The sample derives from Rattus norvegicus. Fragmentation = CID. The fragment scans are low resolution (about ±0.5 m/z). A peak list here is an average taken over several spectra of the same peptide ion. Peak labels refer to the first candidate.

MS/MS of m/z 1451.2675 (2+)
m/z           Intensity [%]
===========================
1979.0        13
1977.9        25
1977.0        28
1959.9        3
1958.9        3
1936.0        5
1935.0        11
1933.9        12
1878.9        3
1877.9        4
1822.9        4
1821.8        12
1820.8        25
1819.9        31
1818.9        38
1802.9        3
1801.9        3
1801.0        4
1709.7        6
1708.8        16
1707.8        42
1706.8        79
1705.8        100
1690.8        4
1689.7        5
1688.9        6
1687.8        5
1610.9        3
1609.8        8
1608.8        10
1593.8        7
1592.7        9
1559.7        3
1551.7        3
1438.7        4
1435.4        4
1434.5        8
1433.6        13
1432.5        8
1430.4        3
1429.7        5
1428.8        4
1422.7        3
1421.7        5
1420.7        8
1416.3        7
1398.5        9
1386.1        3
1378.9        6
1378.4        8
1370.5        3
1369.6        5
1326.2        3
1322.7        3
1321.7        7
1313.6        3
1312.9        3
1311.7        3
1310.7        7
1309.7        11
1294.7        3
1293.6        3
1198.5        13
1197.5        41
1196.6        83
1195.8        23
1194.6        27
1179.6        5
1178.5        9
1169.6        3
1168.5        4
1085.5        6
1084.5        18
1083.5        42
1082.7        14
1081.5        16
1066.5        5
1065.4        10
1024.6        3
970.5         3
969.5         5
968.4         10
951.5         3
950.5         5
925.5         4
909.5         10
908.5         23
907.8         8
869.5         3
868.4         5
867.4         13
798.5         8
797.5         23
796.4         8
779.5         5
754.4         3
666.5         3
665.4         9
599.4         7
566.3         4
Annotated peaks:
599.4	y5
797.5	y7
925.5	y8
1024.6	y9
1081.5	y10
1194.6	y11
1309.7	y12
1438.7	y13
1551.7	y14
1608.8	y15
1705.8	y16
1818.9	y17
1933.9	y18
1326.2	y25(2+)
566.3	b5
665.4	b6
796.4	b7
867.4	b8
968.4	b9
1083.5	b10
1196.6	b11
1293.6	b12
1592.7	b15
1877.9	b18
1977.0	b19
908.5	y8-NH3
1420.7	y13-H2O
1687.8	y16-H2O
1688.9	y16-NH3
1801.0	y17-H2O
950.5	b9-H2O
1065.4	b10-H2O
1178.5	b11-H2O
1958.9	b19-H2O
666.5	b6+i
798.5	y7+i
868.4	b8+i
909.5	y8-NH3+i
951.5	b9-H2O+i
969.5	b9+i
1066.5	b10-H2O+i
1082.7	y10+i
1084.5	b10+i
1179.6	b11-H2O+i
1197.5	b11+i
1310.7	y12+i
1593.8	b15+i
1609.8	y15+i
1706.8	y16+i
1819.9	y17+i
1878.9	b18+i
1935.0	y18+i
1959.9	b19-H2O+i
1977.9	b19+i
Call: IHISDVMATDLPGLEDLGVQPTPLELK, 99%
PTMs: none; Molecular formula: C129H213N31O42S; Explained intensity: 72%; Cleavages seen: 18 of 26; Protein match: NADH dehydrogenase [ubiquinone] 1 alpha subcomplex subunit 9, mitochondrial (Ndufa9, Q5BK63); Protein positions: 322-348